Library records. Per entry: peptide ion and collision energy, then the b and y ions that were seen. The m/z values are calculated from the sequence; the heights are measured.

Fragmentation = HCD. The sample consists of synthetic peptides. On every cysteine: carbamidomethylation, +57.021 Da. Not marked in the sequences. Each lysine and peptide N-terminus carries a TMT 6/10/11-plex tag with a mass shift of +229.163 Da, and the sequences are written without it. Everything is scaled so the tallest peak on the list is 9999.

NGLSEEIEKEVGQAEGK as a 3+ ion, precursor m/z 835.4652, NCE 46
{344.2131, 8700} "b1",
{376.2757, 7597} "y1",
{401.2346, 9999} "b2",
{433.2972, 8300} "y2",
{514.3187, 6098} "b3",
{562.3398, 3300} "y3",
{601.3507, 3798} "b4",
{633.3769, 3300} "y4",
{729.9139, 700} "b9^2+",
{730.3933, 5898} "b5",
{761.4355, 600} "y5",
{794.4351, 400} "b10^2+",
{818.4570, 3300} "y6",
{859.4359, 7299} "b6",
{872.4801, 500} "b12^2+",
{917.5254, 1300} "y7",
{972.5200, 2099} "b7",
{1046.5680, 700} "y8",
{1101.5625, 1800} "b8"

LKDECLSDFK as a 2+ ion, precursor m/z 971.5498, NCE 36
{343.2543, 1100} "b1",
{376.2757, 2900} "y1",
{523.3442, 9999} "y2",
{552.8098, 200} "b5^2+",
{609.3519, 200} "b6^2+",
{638.3711, 1100} "y3",
{652.8679, 100} "b7^2+",
{700.5121, 1700} "b2",
{710.3813, 1500} "b8^2+",
{725.4031, 1600} "y4",
{783.9155, 200} "b9^2+",
{800.4263, 1000} "y9^2+",
{815.5391, 4899} "b3",
{838.4872, 700} "y5",
{944.5817, 1400} "b4",
{998.5178, 1300} "y6",
{1104.6123, 1100} "b5",
{1127.5604, 2700} "y7",
{1217.6964, 900} "b6",
{1242.5874, 1300} "y8",
{1304.7284, 700} "b7",
{1419.7554, 5800} "b8",
{1566.8239, 400} "b9",
{1599.8452, 600} "y9"

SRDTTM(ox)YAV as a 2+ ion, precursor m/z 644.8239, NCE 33
{118.0863, 900} "y1",
{189.1234, 2199} "y2",
{345.1926, 500} "b4^2+",
{352.1867, 700} "y3",
{395.7165, 800} "b5^2+",
{469.2342, 3401} "b6^2+",
{473.3033, 200} "b2",
{499.2221, 200} "y4",
{550.7658, 5600} "b7^2+",
{586.2844, 9999} "b8^2+",
{588.3303, 2900} "b3",
{689.3780, 200} "b4",
{701.3174, 300} "y6",
{790.4257, 400} "b5",
{937.4611, 800} "b6",
{1100.5244, 300} "b7",
{1171.5615, 200} "b8"

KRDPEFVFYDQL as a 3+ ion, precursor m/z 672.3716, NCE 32
{132.1019, 1300} "y1",
{260.1605, 700} "y2",
{372.2682, 300} "b2^2+",
{375.1874, 300} "y3",
{429.7817, 3601} "b3^2+",
{478.3081, 200} "b4^2+",
{542.8294, 1800} "b5^2+",
{587.4281, 300} "b1",
{616.3636, 6498} "b6^2+",
{665.8978, 8500} "b7^2+",
{739.4320, 9999} "b8^2+",
{820.9637, 2800} "b9^2+",
{858.5562, 700} "b3",
{878.4772, 7900} "b10^2+",
{942.5065, 1100} "b11^2+"

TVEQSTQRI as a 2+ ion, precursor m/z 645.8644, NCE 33
{132.1019, 666} "y1",
{288.2030, 833} "y2",
{331.2179, 5497} "b1",
{416.2616, 666} "y3",
{430.2863, 2834} "b2",
{559.3289, 6664} "b3",
{580.3171, 9999} "b8^2+",
{604.3413, 1833} "y5",
{687.3875, 4834} "b4",
{732.3999, 5165} "y6",
{774.4195, 3999} "b5",
{861.4424, 3000} "y7",
{875.4672, 3501} "b6",
{960.5109, 3999} "y8",
{1003.5258, 2167} "b7"

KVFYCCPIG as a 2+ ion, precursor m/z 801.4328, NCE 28
{189.1234, 200} "y2",
{286.1761, 3798} "y3",
{446.2068, 1200} "y4",
{498.8178, 600} "b4^2+",
{578.8331, 1600} "b5^2+",
{587.4281, 600} "b1",
{606.2374, 100} "y5",
{658.8484, 9999} "b6^2+",
{686.4965, 600} "b2",
{707.3748, 800} "b7^2+",
{763.9168, 6000} "b8^2+",
{833.5649, 600} "b3",
{996.6282, 600} "b4",
{1156.6589, 700} "b5",
{1316.6896, 1200} "b6"

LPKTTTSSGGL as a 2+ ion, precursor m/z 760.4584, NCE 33
{132.1019, 200} "y1",
{189.1234, 300} "y2",
{246.1448, 300} "y3",
{333.1768, 300} "y4",
{343.2543, 9999} "b1",
{420.2089, 200} "y5",
{440.3070, 200} "b2",
{500.3338, 1400} "b5^2+",
{521.2566, 200} "y6",
{550.8576, 2300} "b6^2+",
{589.3349, 1100} "y10^2+",
{594.3737, 3100} "b7^2+",
{637.8896, 3701} "b8^2+",
{666.4004, 3501} "b9^2+",
{694.9111, 4199} "b10^2+",
{797.5649, 200} "b3",
{898.6126, 100} "b4",
{999.6603, 100} "b5",
{1100.7080, 200} "b6",
{1177.6626, 6401} "y10",
{1187.7400, 100} "b7"

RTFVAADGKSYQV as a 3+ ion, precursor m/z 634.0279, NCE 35
{118.0863, 400} "y1",
{193.6393, 200} "b1^2+",
{244.1631, 500} "b2^2+",
{246.1448, 1200} "y2",
{317.6974, 700} "b3^2+",
{367.2315, 1300} "b4^2+",
{386.2713, 200} "b1",
{402.7501, 2300} "b5^2+",
{409.2082, 200} "y3",
{438.2687, 2199} "b6^2+",
{495.7821, 9999} "b7^2+",
{524.2928, 400} "b8^2+",
{633.8482, 4499} "y10^2+",
{702.9218, 2500} "b9^2+",
{733.4558, 900} "b4",
{746.4378, 2500} "b10^2+",
{804.4929, 600} "b5",
{827.9695, 2600} "b11^2+",
{853.4981, 300} "y5",
{875.5300, 500} "b6",
{891.9988, 800} "b12^2+",
{910.5195, 2800} "y6",
{990.5570, 1100} "b7",
{1025.5465, 800} "y7",
{1096.5836, 500} "y8"

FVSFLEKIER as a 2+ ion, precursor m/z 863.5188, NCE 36
{175.1190, 6098} "y1",
{304.1616, 700} "y2",
{377.2386, 9999} "b1",
{417.2456, 800} "y3",
{476.3070, 5497} "b2",
{563.3391, 2500} "b3",
{582.3529, 300} "y7^2+",
{625.8690, 600} "y8^2+",
{655.3997, 1700} "b7^2+",
{675.4031, 900} "y9^2+",
{710.4075, 1899} "b4",
{711.9417, 1500} "b8^2+",
{774.5035, 4199} "y4",
{776.4630, 3300} "b9^2+",
{823.4915, 1600} "b5",
{903.5461, 1500} "y5",
{952.5341, 2500} "b6",
{1016.6302, 1899} "y6",
{1163.6986, 2300} "y7",
{1250.7306, 8100} "y8",
{1309.7920, 1100} "b7",
{1349.7991, 6899} "y9",
{1422.8761, 800} "b8",
{1551.9187, 4099} "b9"

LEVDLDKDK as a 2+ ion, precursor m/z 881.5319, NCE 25
{343.2543, 1200} "b1",
{376.2757, 9999} "y1",
{472.2969, 1700} "b2",
{491.3027, 600} "y2",
{538.8394, 3701} "y5^2+",
{571.3653, 1100} "b3",
{596.3529, 400} "y6^2+",
{636.3842, 300} "b7^2+",
{645.8871, 1000} "y7^2+",
{686.3922, 5097} "b4",
{693.8976, 5097} "b8^2+",
{710.4084, 900} "y8^2+",
{799.4763, 700} "b5",
{848.5605, 7402} "y3",
{914.5032, 6801} "b6",
{963.5875, 900} "y4",
{1076.6716, 5000} "y5",
{1191.6985, 1300} "y6",
{1271.7611, 500} "b7",
{1290.7670, 1100} "y7",
{1386.7881, 7201} "b8",
{1419.8096, 900} "y8"

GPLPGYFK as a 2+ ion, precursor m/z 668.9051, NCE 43
{287.1917, 6801} "b1",
{376.2757, 4199} "y1",
{384.2444, 2400} "b2",
{420.7445, 400} "y5^2+",
{497.3285, 6000} "b3",
{523.3442, 3300} "y2",
{651.4027, 1600} "b5",
{686.4075, 1600} "y3",
{743.4290, 1800} "y4",
{814.4661, 1000} "b6",
{840.4817, 9999} "y5",
{953.5658, 500} "y6",
{961.5345, 300} "b7",
{1050.6185, 600} "y7"

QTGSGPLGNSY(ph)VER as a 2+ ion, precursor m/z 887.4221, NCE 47
{175.1190, 9999} "y1",
{304.1616, 1600} "y2",
{358.2288, 8197} "b1",
{403.2299, 1100} "y3",
{459.2765, 1899} "b2",
{516.2979, 1999} "b3",
{603.3300, 2400} "b4",
{646.2596, 500} "y4",
{660.3514, 5698} "b5",
{733.2916, 800} "y5",
{757.4042, 400} "b6",
{870.4882, 900} "b7",
{904.3560, 700} "y7",
{927.5097, 700} "b8",
{1041.5526, 400} "b9",
{1114.4929, 400} "y9",
{1128.5847, 300} "b10",
{1171.5143, 200} "y10"